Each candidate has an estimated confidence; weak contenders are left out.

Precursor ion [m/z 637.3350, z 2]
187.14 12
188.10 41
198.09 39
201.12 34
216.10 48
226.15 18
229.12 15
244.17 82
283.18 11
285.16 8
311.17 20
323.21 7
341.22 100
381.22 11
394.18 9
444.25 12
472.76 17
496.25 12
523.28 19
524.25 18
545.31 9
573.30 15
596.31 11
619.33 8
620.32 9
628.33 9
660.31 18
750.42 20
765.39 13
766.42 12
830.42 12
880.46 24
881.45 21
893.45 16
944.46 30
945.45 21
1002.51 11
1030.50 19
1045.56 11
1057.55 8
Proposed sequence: DLTGHLQQHPK, confident
Theoretical neutral mass: 1272.6575 Da
Precursor error: -1.6 ppm
Share of listed intensity explained: 43%
Bond coverage: 7 of 10
Precursor neutral mass: 1272.655 Da
Peptide ends: one end was not made by the enzyme
Peak labels:
187.14 12 (unknown)
188.10 41 (unknown)
198.09 39 (unknown)
201.12 34 (a2)
216.10 48 (unknown)
226.15 18 (y2-H2O)
229.12 15 (b2)
244.17 82 (y2)
283.18 11 (unknown)
285.16 8 (unknown)
311.17 20 (unknown)
323.21 7 (unknown)
341.22 100 (unknown)
381.22 11 (y3)
394.18 9 (internal-QQH)
444.25 12 (y7^2+)
472.76 17 (y8^2+)
496.25 12 (a5)
523.28 19 (y9^2+)
524.25 18 (b5)
545.31 9 (unknown)
573.30 15 (unknown)
596.31 11 (unknown)
619.33 8 (unknown)
620.32 9 (y5-NH3)
628.33 9 (precursor-H2O^2+)
660.31 18 (unknown)
750.42 20 (y6)
765.39 13 (b7)
766.42 12 (unknown)
830.42 12 (unknown)
880.46 24 (unknown)
881.45 21 (unknown)
893.45 16 (b8)
944.46 30 (unknown)
945.45 21 (unknown)
1002.51 11 (a9)
1030.50 19 (b9)
1045.56 11 (y9)
1057.55 8 (unknown)

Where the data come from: Sample origin: Chlorobaculum tepidum TLS. Sample details: material: whole cell lysate; time: 40 hours post incubation. Protein digestion was performed with trypsin. The data were collected using HCD fragmentation.